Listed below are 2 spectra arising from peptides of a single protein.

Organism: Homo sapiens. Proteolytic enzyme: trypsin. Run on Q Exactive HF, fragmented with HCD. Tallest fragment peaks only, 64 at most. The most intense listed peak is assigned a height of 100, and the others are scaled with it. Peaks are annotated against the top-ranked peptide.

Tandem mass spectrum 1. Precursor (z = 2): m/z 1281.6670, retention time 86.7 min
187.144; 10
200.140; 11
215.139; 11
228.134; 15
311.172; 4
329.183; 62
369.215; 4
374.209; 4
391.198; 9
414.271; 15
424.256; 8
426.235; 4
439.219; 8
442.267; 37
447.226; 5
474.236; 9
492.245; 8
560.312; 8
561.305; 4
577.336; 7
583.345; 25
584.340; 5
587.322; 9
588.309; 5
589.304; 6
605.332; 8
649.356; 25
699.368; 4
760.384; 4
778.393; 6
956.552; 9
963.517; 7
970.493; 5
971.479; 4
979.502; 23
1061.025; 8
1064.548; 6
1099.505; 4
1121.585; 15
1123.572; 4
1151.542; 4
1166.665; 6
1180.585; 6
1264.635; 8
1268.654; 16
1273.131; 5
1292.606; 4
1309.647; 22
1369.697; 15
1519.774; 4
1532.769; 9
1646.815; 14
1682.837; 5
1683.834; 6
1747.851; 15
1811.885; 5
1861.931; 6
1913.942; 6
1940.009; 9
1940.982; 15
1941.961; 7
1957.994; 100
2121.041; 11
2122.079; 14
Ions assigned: y_3 = 439.22, y_5 = 649.36, y_6 = 778.39, y_7 = 963.52, y_9 = 1121.59, y_10 = 1268.65, y_11 = 1369.70, y_12 = 1532.77, y_13 = 1646.82, y_14 = 1747.85, y_16 = 1957.99, y_16^2 = 979.50, y_17 = 2121.04, y_17^2 = 1061.03, b_2 = 215.14, b_3 = 329.18, b_4 = 442.27, b_5 = 605.33, b_16 = 1913.94, y_6-18 = 760.38, y_16-18 = 1940.01, y_16-17 = 1940.98, y_16-18^2 = 970.49, b_3-18 = 311.17, b_4-18 = 424.26, b_5-18 = 587.32, b_5-17 = 588.31, a_2 = 187.14, a_4 = 414.27, a_5 = 577.34, precursor-17^2 = 1273.13, int. IN-28 = 200.14, int. IN = 228.13, int. LYP = 374.21, int. NLY = 391.20, int. PLTN = 426.24, int. LTNY = 492.25
Peptide call: TINLYPLTNYTFGTK[Carbamidomethyl]EPLYEK - 0.90

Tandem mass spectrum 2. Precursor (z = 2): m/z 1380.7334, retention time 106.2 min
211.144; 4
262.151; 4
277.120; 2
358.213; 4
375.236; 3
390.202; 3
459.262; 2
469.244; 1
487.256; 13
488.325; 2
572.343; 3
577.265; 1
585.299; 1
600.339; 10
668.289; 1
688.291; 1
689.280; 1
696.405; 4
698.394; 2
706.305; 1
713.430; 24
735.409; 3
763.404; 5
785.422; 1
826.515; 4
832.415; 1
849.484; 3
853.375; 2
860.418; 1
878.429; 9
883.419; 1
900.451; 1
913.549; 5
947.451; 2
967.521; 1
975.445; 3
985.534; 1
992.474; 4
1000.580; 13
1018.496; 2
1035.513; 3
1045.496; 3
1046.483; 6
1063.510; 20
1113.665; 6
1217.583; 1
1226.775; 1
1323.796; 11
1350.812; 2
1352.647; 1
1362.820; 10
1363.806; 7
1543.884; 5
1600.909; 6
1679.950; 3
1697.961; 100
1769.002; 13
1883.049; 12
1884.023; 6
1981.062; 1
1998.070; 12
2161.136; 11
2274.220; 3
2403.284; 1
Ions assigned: y_2 = 262.15, y_3 = 375.24, y_4 = 488.33, y_6 = 713.43, y_7 = 826.52, y_8 = 913.55, y_9 = 1000.58, y_10 = 1113.67, y_12 = 1323.80, y_14 = 1543.88, y_15 = 1600.91, y_16 = 1697.96, y_16^2 = 849.48, y_17 = 1769.00, y_18 = 1883.05, y_19 = 1998.07, y_20 = 2161.14, y_21 = 2274.22, b_2 = 211.14, b_3 = 358.21, b_4 = 487.26, b_5 = 600.34, b_6 = 763.40, b_7 = 878.43, b_8 = 992.47, b_9 = 1063.51, b_11 = 1217.58, y_6-17 = 696.41, y_13-18 = 1362.82, y_13-17 = 1363.81, y_16-18 = 1679.95, b_4-18 = 469.24, b_7-18 = 860.42, b_8-17 = 975.45, b_9-18 = 1045.50, b_9-17 = 1046.48, a_4 = 459.26, a_5 = 572.34, a_6 = 735.41, a_9 = 1035.51, int. FE = 277.12, int. LFE = 390.20
Peptide call: PLFELYDNAPGYGPIISSLPQLLSR - 0.99

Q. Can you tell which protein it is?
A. Cleavage and polyadenylation specificity factor subunit 5 (NUDT21, O43809).

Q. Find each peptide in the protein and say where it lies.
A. TINLYPLTNYTFGTKEPLYEK (36-56), PLFELYDNAPGYGPIISSLPQLLSR (197-221).

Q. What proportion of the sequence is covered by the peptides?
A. Coverage: 46 of 227 residues, 20%.